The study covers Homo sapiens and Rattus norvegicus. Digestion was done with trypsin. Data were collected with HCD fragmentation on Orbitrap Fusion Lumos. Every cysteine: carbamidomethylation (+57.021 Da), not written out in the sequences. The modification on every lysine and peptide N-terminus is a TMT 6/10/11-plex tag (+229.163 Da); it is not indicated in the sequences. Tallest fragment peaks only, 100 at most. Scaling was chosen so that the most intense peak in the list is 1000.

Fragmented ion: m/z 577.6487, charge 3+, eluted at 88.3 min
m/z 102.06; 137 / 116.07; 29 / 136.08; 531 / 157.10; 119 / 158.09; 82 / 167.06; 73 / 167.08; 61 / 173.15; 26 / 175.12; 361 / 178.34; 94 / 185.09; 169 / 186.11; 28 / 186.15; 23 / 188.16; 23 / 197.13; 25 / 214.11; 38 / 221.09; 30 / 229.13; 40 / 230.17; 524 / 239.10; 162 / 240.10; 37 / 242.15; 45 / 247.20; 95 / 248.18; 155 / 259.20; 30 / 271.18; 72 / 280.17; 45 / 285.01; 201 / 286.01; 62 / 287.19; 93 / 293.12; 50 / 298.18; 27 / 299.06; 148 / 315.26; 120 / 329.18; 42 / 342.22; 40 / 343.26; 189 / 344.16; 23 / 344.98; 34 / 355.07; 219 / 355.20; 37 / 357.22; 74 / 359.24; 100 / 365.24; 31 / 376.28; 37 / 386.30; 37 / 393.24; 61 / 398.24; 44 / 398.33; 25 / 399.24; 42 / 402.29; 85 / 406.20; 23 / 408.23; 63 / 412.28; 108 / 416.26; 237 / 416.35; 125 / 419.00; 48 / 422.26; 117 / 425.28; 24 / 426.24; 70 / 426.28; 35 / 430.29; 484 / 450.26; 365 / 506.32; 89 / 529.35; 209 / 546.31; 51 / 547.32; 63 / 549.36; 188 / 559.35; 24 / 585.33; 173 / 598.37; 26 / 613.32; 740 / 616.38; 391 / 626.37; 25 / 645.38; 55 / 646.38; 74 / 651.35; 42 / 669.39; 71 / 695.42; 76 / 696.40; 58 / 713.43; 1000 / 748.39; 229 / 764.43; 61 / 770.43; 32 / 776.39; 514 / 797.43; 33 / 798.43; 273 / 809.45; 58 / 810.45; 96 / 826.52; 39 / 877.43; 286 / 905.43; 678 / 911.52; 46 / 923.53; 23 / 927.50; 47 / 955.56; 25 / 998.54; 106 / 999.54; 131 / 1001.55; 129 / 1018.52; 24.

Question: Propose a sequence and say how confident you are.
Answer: GYYYEIPSIGAIR
Confidence: high, 99%
Other candidates: nothing close

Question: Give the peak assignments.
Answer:
  713.43 y7
  613.32 b3
  905.43 b5
  136.08 imm Y
  230.17 tag ion
  776.39 b4
  616.38 y6
  450.26 b2
  175.12 y1
  877.43 a5
  416.26 y4
  748.39 a4
  529.35 y5
  585.33 a3
  185.09 internal-PS
  102.06 imm E
  157.10 internal-PS-CO
  422.26 a2
  359.24 y3
  287.19 b1
  158.09 y1-NH3
  695.42 y7-H2O
  357.22 y7 2+
  271.18 y2-NH3
  426.24 internal-PSIGA
  167.08 internal-PS-H2O
  696.40 y7-NH3
  293.12 internal-YE
  242.15 internal-IGA
  280.17 internal-IPS-H2O
  329.18 internal-SIGA
  399.24 y4-NH3
  342.22 y3-NH3
  826.52 y8
  355.20 internal-PSIG
  259.20 a1
  298.18 internal-IPS
  598.37 y6-H2O
  955.56 y9
  1018.52 b6
  406.20 internal-YEI

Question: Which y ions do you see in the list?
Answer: y1, y3, y4, y5, y6, y7, y8 and y9.

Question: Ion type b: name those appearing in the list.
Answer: b1, b2, b3, b4, b5 and b6.